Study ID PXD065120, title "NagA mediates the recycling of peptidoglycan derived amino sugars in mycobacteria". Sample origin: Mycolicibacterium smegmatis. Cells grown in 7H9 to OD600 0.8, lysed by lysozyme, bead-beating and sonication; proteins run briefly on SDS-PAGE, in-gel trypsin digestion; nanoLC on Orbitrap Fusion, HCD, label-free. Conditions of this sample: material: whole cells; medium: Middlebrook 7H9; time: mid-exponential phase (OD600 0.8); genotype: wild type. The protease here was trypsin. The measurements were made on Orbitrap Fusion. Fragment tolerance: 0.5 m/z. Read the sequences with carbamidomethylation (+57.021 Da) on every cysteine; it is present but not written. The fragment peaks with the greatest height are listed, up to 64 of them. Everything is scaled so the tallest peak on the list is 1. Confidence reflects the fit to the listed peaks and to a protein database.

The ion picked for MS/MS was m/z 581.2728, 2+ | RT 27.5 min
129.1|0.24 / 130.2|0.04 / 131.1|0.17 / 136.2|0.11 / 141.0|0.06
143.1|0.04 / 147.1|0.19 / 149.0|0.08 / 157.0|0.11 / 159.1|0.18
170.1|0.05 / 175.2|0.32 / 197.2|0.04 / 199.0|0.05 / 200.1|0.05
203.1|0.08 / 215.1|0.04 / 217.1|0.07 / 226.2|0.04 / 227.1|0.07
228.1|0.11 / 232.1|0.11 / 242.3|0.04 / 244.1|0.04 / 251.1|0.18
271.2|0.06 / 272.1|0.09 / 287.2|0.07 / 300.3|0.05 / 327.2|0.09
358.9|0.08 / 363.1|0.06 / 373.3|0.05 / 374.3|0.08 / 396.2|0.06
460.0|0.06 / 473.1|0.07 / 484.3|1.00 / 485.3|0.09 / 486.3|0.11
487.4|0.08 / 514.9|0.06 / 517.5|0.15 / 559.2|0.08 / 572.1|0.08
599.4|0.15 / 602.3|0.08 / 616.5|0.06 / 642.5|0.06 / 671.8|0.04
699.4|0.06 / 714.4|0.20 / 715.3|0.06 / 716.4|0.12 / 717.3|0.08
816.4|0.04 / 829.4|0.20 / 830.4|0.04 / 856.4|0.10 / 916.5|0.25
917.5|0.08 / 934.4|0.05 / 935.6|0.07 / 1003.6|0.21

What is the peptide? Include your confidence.
ASSSDDDPVLR
Match confidence: 99%

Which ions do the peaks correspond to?
a2 131.1
b2-H2O 141.0
y1-H2O 157.0
b2 159.1
y1 175.2
b3-H2O 228.1
y2-NH3 271.2
y5^2 300.3
y4 484.3
y4 iso1 485.3
y5 599.4
y6 714.4
y6 iso1 715.3
y7 829.4
y7 iso1 830.4
b9-H2O 856.4
y8 916.5
y8 iso1 917.5
y9 1003.6